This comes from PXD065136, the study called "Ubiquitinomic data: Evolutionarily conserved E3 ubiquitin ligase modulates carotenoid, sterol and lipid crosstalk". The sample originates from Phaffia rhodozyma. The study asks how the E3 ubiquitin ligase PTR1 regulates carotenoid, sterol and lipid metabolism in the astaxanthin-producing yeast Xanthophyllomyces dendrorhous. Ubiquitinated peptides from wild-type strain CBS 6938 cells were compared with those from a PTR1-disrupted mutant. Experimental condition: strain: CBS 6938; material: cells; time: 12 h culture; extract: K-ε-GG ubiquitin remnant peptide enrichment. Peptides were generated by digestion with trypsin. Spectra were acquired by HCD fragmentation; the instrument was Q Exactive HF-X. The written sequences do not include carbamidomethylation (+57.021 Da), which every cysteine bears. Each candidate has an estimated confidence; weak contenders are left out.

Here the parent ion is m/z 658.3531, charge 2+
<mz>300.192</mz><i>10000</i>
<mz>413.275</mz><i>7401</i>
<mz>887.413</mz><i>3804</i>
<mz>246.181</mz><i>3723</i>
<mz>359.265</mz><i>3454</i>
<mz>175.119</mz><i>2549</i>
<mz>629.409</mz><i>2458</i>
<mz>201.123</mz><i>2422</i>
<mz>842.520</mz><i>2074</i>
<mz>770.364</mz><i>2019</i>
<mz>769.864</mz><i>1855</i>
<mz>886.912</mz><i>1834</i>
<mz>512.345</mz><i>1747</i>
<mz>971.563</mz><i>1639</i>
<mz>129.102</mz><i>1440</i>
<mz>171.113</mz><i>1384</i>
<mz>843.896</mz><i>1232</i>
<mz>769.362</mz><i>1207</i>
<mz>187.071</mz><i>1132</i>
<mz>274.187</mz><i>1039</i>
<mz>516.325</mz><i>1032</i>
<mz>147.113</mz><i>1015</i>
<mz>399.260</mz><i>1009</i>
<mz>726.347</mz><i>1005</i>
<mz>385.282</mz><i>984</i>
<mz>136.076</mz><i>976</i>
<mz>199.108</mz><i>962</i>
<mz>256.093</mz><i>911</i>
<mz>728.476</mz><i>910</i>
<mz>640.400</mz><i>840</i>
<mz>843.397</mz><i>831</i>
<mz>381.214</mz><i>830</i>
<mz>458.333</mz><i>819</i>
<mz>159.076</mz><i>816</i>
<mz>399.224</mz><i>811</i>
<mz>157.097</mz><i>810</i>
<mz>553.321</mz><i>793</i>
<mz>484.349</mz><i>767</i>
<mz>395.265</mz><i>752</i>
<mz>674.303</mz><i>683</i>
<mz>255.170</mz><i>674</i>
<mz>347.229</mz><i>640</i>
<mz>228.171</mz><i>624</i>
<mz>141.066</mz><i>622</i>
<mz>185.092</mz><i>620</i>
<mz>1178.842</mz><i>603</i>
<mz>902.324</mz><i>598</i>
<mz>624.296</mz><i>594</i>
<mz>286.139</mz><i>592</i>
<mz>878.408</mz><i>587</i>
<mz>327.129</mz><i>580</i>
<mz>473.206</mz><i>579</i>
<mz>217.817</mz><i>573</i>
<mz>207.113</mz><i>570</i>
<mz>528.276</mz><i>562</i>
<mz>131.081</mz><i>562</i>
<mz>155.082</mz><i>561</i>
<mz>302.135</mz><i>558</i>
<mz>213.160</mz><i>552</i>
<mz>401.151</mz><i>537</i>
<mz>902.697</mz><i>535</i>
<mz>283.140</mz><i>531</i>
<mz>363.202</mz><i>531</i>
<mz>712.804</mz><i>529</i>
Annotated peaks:
ion	m/z
a2	159.076
y1	175.119
b2	187.071
b3-H2O	256.093
y2	274.187
b4-H2O	327.129
y3	516.325
y4	629.409
y5	728.476
y6	842.520
y7	971.563
Proposed sequence: GESAENVLK[GG]VR (confidence 0.99)
Modified residues: a diglycine remnant of ubiquitin on K9
Precursor error: +1.9 ppm
Matched intensity: 18%
Cleavages seen: 8 of 10
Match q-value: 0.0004
Protein: Uncharacterized conserved protein (A0A0F7SH70)
Residues: 758-768
Precursor neutral mass: 1314.692 Da
Residues the ladder does not order: G1-E2, S3-A4